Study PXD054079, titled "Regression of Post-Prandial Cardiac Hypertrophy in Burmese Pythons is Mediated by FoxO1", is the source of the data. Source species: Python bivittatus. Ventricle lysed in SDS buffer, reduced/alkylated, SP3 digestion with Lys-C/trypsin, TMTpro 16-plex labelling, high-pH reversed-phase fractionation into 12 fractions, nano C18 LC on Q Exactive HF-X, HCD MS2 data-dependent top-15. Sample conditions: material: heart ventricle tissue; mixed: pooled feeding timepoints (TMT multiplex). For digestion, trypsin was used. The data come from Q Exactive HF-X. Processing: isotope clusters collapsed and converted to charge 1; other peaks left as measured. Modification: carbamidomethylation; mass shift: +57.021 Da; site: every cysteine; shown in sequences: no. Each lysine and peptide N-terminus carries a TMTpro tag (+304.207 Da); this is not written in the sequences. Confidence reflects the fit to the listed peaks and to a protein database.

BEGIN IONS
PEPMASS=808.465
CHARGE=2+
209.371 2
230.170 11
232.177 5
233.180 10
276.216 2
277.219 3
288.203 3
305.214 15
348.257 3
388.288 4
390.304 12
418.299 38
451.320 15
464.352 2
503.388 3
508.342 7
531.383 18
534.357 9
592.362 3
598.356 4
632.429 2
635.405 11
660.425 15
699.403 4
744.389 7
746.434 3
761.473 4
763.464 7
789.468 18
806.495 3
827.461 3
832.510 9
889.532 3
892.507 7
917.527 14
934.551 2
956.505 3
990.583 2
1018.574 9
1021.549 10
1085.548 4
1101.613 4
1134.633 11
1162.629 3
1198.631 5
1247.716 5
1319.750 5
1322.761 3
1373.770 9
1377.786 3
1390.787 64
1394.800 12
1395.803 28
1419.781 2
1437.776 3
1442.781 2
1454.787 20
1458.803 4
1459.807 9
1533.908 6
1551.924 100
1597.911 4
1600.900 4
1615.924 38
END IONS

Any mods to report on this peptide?
Yes. Modification(s): oxidation on M7.

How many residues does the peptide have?
Residue count: 8.

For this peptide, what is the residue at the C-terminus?
K, that is, lysine.

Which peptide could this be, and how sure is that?
LIEEQTM(+15.99)K - very high

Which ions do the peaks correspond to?
451.320 -> y1+; 598.356 -> y2+; 699.403 -> y3+; 827.461 -> y4+; 956.505 -> y5+; 1085.548 -> y6+; 1198.631 -> y7+; 418.299 -> b1+; 531.383 -> b2+; 660.425 -> b3+; 789.468 -> b4+; 917.527 -> b5+; 1018.574 -> b6+; 534.357 -> y2-CH4SO+; 635.405 -> y3-CH4SO+; 763.464 -> y4-CH4SO+; 892.507 -> y5-CH4SO+; 1021.549 -> y6-CH4SO+; 1134.633 -> y7-CH4SO+; 1101.613 -> b7-CH4SO+; 390.304 -> a1+; 503.388 -> a2+; 632.429 -> a3+; 761.473 -> a4+; 889.532 -> a5+; 990.583 -> a6+; 1615.924 -> parent+; 305.214 -> intact tag

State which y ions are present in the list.
y1, y2, y3, y4, y5, y6 and y7.

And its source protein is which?
Radixin isoform X1 (RDX, A0A9F2QYL4), residues 353 to 360.

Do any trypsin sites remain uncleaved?
Zero missed sites.

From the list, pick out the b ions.
b1, b2, b3, b4, b5 and b6.